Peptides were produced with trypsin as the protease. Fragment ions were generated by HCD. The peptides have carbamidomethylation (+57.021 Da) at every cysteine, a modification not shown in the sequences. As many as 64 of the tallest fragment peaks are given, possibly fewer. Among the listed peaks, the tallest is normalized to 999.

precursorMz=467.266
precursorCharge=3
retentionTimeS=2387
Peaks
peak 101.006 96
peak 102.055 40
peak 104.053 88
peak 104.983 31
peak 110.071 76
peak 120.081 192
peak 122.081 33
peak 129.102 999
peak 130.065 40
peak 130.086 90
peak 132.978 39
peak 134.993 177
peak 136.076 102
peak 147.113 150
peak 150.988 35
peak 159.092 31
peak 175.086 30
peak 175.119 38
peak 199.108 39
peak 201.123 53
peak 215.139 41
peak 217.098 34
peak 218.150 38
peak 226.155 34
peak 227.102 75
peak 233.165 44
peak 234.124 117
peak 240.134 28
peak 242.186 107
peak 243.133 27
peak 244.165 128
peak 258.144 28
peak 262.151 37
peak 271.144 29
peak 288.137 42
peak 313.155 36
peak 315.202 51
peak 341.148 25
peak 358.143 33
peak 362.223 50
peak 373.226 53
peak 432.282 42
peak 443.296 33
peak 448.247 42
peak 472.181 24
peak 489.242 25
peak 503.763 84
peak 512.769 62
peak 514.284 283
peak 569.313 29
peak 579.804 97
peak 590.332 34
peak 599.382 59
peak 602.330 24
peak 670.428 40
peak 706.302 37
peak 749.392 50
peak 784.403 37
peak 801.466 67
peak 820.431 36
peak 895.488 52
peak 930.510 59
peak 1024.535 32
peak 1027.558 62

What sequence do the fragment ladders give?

The precursor has m/z 467.266 and charge 3+, which gives a neutral mass of 1398.776 Da.

Beginning at water plus a proton (19.018), read the y ions from the C-terminus:
y1 147.113: +128.095 = K
y2 244.165: +97.052 = P
y3 315.202: +71.037 = A
y4 443.296: +128.094 = K
y6 670.428: +227.132 = possibly A + R, or L/I + N, or Q + V
y7 801.466: +131.038 = M
y8 930.510: +129.044 = E
y9 1027.558: +97.048 = P
MH+ - last y ion: 372.23 = an open gap

b ladder from the N-terminus, baseline proton = 1.007:
b2 242.186: +241.179 = possibly K + L/I
b3 373.226: +131.040 = M

These steps get as far as <gap 241.179>MPEM<gap 227.132>KAPK, leaving the gaps open.

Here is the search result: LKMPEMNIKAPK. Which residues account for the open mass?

241.179: LK, 241.179 by calculation
227.132: NI, 227.127 by calculation
Whole peptide: calculated 1398.773 Da, measured 1398.776.

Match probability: 99%
Fragment assignments:
- y1-H2O, 129.102
- y9^2+, 514.284
- y1, 147.113
- y2, 244.165
- b2, 242.186
- y10^2+, 579.804
- y1-NH3, 130.086
- immonium M, 104.053
- y7, 801.466
- y9, 1027.558
- y8, 930.510
- b3, 373.226
- y3, 315.202
- immonium E, 102.055
- y6, 670.428
- y2-H2O, 226.155
- y4, 443.296
- int. MPE, 358.143